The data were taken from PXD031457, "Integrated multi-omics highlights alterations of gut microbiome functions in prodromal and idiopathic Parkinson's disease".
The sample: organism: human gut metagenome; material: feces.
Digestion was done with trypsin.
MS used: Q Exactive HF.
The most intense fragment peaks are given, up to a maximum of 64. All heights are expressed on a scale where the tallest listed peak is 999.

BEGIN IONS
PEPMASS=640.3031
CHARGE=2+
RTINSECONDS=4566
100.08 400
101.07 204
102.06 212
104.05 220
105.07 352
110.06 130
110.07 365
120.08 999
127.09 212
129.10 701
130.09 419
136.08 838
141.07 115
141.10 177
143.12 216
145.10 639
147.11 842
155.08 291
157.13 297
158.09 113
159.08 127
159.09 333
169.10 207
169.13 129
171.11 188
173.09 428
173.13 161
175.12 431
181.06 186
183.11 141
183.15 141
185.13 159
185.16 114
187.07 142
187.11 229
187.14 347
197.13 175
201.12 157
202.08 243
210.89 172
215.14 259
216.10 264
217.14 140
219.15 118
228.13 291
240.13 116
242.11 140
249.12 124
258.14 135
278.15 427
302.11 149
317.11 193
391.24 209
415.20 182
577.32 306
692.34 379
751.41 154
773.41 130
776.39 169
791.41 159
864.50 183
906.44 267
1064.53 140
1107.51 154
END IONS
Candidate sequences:
* ATSNDVDWLMK, 99%
Mass error: +0.2 ppm | Bond coverage: 8 of 10 | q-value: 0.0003 | Order not fixed by the main ion series: A1-T2, S3-N4
Assignments:
M immonium 104.05
y1-18 129.10
y1-17 130.09
a2 145.10
y1 147.11
b2-18 155.08
W immonium 159.09
b2 173.09
b3-18 242.11
y2 278.15
int. SND 317.11
y3 391.24
int. DWL 415.20
y4 577.32
y5 692.34
y6 791.41
y7 906.44
y9 1107.51